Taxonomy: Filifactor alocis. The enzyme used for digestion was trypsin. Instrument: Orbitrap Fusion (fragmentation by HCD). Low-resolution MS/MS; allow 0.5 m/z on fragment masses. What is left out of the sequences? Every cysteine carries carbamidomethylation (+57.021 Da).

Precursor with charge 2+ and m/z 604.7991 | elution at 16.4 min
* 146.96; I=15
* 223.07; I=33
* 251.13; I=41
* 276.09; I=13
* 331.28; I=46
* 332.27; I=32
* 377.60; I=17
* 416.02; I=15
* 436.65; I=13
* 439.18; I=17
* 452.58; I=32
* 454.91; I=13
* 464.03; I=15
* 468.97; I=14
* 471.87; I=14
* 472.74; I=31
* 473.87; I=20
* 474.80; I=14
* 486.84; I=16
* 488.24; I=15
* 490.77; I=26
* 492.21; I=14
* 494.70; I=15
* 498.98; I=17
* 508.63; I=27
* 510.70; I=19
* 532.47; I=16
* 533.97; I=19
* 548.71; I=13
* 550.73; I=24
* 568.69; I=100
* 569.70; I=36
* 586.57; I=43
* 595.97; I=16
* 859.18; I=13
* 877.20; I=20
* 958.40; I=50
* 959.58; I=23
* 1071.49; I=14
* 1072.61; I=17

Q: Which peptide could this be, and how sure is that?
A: HIVEQNPDEK, probability 99%

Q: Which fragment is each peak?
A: {"146.96": "y1", "223.07": "a2", "251.13": "b2", "276.09": "y2", "488.24": "y4", "595.97": "precursor-H2O++", "859.18": "y7", "958.40": "y8", "959.58": "y8 13C", "1071.49": "y9"}

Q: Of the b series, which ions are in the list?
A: b2.

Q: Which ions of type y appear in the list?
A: y1, y2, y4, y7, y8 and y9.

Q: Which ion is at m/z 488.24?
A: Peak m/z 488.24 -> y4: the last 4 residues (PDEK), charge 1+.